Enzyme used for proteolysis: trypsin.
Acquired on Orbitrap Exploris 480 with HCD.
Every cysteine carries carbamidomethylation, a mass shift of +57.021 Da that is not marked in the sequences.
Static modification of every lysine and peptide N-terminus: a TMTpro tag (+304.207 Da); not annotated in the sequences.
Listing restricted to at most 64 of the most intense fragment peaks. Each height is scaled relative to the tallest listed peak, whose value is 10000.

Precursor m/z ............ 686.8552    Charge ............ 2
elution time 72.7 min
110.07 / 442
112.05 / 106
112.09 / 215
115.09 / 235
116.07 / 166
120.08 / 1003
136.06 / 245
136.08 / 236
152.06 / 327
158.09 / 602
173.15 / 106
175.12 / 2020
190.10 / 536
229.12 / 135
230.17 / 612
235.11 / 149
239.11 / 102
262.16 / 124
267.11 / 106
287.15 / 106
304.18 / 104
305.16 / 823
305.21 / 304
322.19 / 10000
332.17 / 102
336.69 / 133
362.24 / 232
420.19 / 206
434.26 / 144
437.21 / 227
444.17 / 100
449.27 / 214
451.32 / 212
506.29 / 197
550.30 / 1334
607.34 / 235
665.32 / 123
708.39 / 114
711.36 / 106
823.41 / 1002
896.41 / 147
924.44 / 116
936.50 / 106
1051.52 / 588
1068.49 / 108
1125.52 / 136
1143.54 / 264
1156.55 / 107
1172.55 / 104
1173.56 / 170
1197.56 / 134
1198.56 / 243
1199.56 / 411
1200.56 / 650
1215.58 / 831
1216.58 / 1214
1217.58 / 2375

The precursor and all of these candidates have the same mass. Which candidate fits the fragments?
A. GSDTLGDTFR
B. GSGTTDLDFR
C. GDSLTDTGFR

B, namely GSGTTDLDFR. Matched b and y ions: 6 for A, 14 for B and 4 for C.

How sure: 0.99
Assignments: 112.09: imm R-NH3, 120.08: imm F, 158.09: y1-NH3, 175.12: y1, 229.12: internal DL, 304.18: y2-H2O, 305.16: y2-NH3, 305.21: cleaved tag, 322.19: y2, 362.24: b1, 420.19: y3-NH3, 437.21: y3, 449.27: b2, 506.29: b3, 550.30: y4, 607.34: b4, 665.32: y5, 708.39: b5, 823.41: b6, 924.44: y8, 936.50: b7, 1051.52: b8